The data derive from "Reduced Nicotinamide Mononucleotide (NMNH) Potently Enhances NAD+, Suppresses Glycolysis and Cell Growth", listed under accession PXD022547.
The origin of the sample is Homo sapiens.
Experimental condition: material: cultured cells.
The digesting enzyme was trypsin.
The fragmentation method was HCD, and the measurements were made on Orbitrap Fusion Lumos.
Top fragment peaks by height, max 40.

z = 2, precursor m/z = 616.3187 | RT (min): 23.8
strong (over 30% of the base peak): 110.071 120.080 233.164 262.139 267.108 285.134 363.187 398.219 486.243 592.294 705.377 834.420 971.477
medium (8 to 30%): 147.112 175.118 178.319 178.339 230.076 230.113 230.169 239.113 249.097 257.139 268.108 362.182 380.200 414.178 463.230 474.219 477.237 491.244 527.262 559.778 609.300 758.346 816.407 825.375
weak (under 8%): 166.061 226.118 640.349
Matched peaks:
175.118  y1 +R
491.244  y3 +C[Carbamidomethyl]R
592.294  y4 +T
834.420  y6 +LE
398.219  b4
640.349  b6 +LE
474.219  y3-NH3
816.407  y6-H2O
380.200  b4-H2O
Hits:
#1 RPGSLETC[Carbamidomethyl]RR	45%
Neutral mass: 1230.623 Da